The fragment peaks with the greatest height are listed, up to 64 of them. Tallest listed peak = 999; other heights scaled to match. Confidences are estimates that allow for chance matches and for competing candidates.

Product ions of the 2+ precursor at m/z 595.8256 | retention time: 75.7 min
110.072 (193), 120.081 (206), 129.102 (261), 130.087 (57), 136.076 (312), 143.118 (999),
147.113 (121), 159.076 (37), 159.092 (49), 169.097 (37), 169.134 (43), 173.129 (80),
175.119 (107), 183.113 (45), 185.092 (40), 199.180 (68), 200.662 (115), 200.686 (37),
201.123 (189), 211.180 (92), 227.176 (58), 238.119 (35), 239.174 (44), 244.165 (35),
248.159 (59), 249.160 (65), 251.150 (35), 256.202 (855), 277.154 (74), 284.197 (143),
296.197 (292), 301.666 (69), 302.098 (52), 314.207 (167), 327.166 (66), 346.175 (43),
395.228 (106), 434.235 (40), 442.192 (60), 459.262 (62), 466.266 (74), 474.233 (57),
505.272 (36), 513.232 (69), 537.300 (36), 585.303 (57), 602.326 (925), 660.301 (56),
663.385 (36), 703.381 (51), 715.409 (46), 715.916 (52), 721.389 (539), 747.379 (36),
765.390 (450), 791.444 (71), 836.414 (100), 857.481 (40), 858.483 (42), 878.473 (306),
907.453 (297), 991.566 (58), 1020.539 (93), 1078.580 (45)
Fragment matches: 147.11 y1; 248.16 y2; 395.23 y3; 466.27 y4; 537.30 y5; 721.39 y7; 836.41 y8; 907.45 y9; 1020.54 y10; 284.20 b2; 129.10 y1-18; 130.09 y1-17; 703.38 y7-18; 143.12 a1; 256.20 a2; 159.08 SA internal; 185.09 PS internal; 327.17 PSAA internal; 474.23 PSAAF internal; 120.08 imm. F
Sequence: [Carbamidomethyl]-LLADPSAAFTK (probable, 90%)
Modified residues: carbamidomethylation on the N-terminus
Theoretical neutral mass: 1189.6343 Da
Error: +2.0 ppm
Species: Tenebrio molitor
Precursor neutral mass: 1189.637 Da
Order taken from the database: P5-S6

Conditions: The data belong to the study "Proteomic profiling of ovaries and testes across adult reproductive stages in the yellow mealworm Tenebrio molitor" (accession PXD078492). Sample source (organism): Tenebrio molitor. The study profiles the proteomes of adult yellow mealworm gonads to follow reproductive ageing. Ovaries and testes were taken from one eclosion cohort at 1, 20 and 50 days after eclosion: newly emerged adults, peak oviposition and post-peak. Experimental condition: material: ovary; time: 1 days post-eclosion. Cleaved with trypsin. Spectra were acquired by HCD fragmentation; the instrument was Q Exactive HF.